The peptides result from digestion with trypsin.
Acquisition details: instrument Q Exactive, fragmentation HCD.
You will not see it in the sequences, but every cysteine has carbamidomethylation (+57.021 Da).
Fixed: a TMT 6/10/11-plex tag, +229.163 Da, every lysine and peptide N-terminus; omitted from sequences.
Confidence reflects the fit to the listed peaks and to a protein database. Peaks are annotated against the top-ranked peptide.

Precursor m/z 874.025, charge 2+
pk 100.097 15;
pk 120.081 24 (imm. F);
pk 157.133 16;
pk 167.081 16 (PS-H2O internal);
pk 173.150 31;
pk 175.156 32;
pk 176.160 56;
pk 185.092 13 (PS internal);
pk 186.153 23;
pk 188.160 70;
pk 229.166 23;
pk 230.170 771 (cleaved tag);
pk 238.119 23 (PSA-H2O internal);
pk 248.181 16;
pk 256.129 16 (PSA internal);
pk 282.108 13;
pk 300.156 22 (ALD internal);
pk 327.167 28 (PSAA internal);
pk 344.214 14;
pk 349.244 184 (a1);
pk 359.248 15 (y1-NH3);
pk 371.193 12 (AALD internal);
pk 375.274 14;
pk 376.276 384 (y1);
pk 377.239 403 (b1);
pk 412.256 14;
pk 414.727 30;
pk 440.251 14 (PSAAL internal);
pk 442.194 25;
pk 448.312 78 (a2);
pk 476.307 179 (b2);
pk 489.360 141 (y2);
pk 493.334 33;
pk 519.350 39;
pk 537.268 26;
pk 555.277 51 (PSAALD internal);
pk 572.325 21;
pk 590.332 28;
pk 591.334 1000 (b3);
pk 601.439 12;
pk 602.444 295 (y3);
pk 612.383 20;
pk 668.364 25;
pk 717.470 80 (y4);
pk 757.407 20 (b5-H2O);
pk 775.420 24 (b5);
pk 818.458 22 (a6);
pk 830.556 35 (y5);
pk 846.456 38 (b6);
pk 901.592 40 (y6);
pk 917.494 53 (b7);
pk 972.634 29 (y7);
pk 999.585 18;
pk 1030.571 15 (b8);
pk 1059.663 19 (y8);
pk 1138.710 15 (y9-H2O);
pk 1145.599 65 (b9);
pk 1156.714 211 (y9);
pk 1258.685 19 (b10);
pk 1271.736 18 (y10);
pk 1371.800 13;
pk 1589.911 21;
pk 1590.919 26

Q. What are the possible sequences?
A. FVDPSAALDLLK - very high, 99%

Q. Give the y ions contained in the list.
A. y1, y2, y3, y4, y5, y6, y7, y8, y9 and y10.

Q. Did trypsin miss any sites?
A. Count: 0.